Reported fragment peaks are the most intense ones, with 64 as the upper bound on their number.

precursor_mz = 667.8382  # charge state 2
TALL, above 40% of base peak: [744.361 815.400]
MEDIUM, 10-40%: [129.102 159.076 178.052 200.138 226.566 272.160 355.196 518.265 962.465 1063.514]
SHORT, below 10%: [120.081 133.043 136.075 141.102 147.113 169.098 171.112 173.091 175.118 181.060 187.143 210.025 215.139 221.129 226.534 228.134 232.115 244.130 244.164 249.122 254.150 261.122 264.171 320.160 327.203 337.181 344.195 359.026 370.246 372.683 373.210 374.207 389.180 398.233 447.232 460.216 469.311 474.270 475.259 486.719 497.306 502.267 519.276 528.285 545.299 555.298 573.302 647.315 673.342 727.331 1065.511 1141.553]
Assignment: TGLTFAPEAGSQR - near certain, 99%
Modified residues: none | Monoisotopic mass: 1333.6626 Da | Error: -0.6 ppm | Explained intensity: 66% | Bonds covered: 9 of 12 | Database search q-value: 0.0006 | Species: Fervidobacterium pennivorans | Measured neutral mass: 1333.662 Da | Residues the ladder does not order: T1-G2, G10-Q12
Peak identities: immonium F at 120.081, internal-AP-CO at 141.102, b2 at 159.076, internal-AP at 169.098, internal-GL at 171.112, y1 at 175.118, internal-LT-CO at 187.143, internal-LT at 215.139, internal-TF-CO at 221.129, a3 at 244.164, internal-TF at 249.122, b3-H2O at 254.150, b3 at 272.160, internal-TFA at 320.160, b4-H2O at 355.196, y7++ at 372.683, b4 at 373.210, y4 at 447.232, b5-H2O at 502.267, y5 at 518.265, b6-H2O at 573.302, y6 at 647.315, y7-NH3 at 727.331, y7 at 744.361, y8 at 815.400, y9 at 962.465, y10 at 1063.514

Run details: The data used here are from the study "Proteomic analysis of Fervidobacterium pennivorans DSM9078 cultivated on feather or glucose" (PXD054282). Sampled organism(s): Fervidobacterium pennivorans DSM 9078. Conditions of this sample: strain: DSM 9078; genome: CP003260. The proteins had been digested by trypsin. MS instrument: Orbitrap Exploris 480.